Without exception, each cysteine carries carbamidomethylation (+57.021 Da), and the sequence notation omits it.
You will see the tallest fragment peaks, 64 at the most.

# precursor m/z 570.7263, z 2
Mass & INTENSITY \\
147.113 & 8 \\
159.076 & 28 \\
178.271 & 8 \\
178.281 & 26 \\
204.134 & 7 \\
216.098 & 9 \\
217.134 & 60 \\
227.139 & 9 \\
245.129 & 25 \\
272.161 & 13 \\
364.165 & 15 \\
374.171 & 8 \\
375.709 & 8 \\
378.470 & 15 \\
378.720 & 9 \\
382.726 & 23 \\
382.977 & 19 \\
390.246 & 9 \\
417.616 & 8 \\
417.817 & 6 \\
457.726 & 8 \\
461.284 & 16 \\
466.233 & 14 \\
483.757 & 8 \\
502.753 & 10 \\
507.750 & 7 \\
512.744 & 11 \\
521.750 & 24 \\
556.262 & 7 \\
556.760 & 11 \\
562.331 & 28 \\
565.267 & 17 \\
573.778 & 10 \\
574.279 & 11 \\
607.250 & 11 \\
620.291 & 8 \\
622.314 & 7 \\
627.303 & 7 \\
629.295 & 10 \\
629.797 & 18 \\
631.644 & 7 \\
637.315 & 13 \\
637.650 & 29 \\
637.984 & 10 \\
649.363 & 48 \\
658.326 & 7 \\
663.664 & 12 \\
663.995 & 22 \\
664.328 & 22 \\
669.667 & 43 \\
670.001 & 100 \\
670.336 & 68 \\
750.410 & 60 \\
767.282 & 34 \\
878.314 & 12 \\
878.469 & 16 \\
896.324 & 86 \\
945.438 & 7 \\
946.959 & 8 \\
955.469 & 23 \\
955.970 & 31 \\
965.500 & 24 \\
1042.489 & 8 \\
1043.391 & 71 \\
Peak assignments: {"y1 +K": 147.113, "y2 +G": 204.134, "y3 +C": 364.165, "y5 +QD": 607.250, "y6 +C": 767.282, "y7 +E": 896.324, "y8 +F": 1043.391, "b2 +PF": 245.129, "b3 +E": 374.171, "y7-H2O": 878.314, "a2": 217.134}
Proposed sequence: PFECQDCGK
Posterior probability: 0.45
Could also be: PFECDQCGK - 0.40; PFECNECGK - 0.05

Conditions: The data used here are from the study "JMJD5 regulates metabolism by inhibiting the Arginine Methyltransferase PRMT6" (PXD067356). The study covers Homo sapiens and Mus musculus. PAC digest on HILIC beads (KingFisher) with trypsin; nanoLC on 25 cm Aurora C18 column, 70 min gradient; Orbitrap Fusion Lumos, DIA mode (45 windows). Experimental condition: genotype: JMJD5 catalytically dead mutant. Digest: trypsin. How were the spectra acquired? On Orbitrap Fusion Lumos, using HCD.